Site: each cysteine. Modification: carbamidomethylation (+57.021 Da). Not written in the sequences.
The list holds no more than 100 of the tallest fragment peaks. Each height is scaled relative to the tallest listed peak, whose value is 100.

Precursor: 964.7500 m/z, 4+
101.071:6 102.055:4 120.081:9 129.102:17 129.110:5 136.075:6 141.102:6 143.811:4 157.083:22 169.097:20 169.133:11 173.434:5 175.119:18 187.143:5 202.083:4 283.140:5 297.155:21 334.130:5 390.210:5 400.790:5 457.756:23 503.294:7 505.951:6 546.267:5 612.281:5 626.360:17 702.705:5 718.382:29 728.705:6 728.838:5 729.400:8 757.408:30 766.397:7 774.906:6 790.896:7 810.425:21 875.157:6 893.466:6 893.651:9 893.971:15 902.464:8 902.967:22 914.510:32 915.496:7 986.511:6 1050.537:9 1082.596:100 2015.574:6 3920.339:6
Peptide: RVEIQMPKPAEAPTAPSPAQTLENSEPAPVSQLQSR as its M+1 isotope [0.90]
Mods: none
Chemical formula: C165H272N48O56S
Calculated monoisotopic mass: 3853.9633 Da
Bond coverage: 13 of 35
Protein: Septin-9 (SEPTIN9, Q9UHD8)
Measured neutral mass: 3854.971 Da (M+1 peak)
Order not shown by the fragments: R1-Q5, P7-T14, P16-S17, P18-A19, T21-E26, P27-A28, P29-V30, S31-Q32, Q34-S35
Assignments:
m/z 101.071: Q immonium
m/z 102.055: E immonium
m/z 120.081: b2-NH3^2
m/z 141.102: internal-PA-CO
m/z 169.097: internal-PA
m/z 175.119: y1
m/z 202.083: internal-NS
m/z 297.155: internal-PAQ
m/z 390.210: y3
m/z 457.756: y8^2
m/z 503.294: y4
m/z 626.360: b5
m/z 718.382: y6
m/z 757.408: b6
m/z 766.397: b14-NH3^2
m/z 774.906: b14^2
m/z 810.425: b15^2
m/z 893.466: b17-H2O^2
m/z 893.971: b17-NH3^2
m/z 902.464: b17^2
m/z 902.967: b17^2 M+1
m/z 914.510: y8
m/z 986.511: b19^2
m/z 1050.537: b20^2
m/z 1082.596: y10

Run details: Organism: Homo sapiens. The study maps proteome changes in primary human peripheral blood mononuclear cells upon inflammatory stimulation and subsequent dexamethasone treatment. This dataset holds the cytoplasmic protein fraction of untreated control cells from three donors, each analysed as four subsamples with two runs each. Sample details: material: peripheral blood mononuclear cells; treatment: untreated control; extract: cytoplasmic proteins; method: LC-MS/MS, Q Exactive. Digestion was done with trypsin. Fragmented by HCD.